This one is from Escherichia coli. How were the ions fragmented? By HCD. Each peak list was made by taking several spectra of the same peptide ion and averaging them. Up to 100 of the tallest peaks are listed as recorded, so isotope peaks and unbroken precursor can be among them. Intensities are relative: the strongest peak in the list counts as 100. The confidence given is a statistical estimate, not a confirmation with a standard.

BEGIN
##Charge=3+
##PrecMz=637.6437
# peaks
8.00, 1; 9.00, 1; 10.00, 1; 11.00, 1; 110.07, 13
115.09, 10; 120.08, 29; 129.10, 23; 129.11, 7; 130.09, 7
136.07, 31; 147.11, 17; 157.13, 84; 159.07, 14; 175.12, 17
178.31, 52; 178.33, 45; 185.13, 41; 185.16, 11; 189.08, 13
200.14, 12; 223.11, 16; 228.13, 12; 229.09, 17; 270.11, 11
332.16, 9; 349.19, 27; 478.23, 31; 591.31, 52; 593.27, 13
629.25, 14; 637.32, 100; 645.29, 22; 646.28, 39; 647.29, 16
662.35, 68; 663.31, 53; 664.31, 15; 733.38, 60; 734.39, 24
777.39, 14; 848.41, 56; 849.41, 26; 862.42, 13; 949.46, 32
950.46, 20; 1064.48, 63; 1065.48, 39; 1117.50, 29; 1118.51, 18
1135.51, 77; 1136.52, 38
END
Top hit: ALSYNNIADTDAALECVK
Certainty: 99%
Other contenders: none close
Formula: C81H131N21O30S | Calculated mass: 1909.9091 Da | Bonds covered: 11 of 17 | Protein: Bifunctional purine biosynthesis protein PurH (purH, P15639) | Location: 259-276 | Protein's organism: Escherichia coli
Matched peaks:
y1-H2O	129.10
y1-NH3	130.09
Y immonium	136.07
y1	147.11
a2	157.13
b2	185.13
int NI-CO	200.14
int NI	228.13
int NN	229.09
y3	349.19
y4	478.23
y5	591.31
b6-H2O	645.29
b6-NH3	646.28
b6-NH3 iso1	647.29
y6	662.35
y7	733.38
y7 iso1	734.39
y8	848.41
y8 iso1	849.41
y9	949.46
y9 iso1	950.46
y10	1064.48
y10 iso1	1065.48
y11-H2O	1117.50
y11-H2O iso1	1118.51
y11	1135.51
y11 iso1	1136.52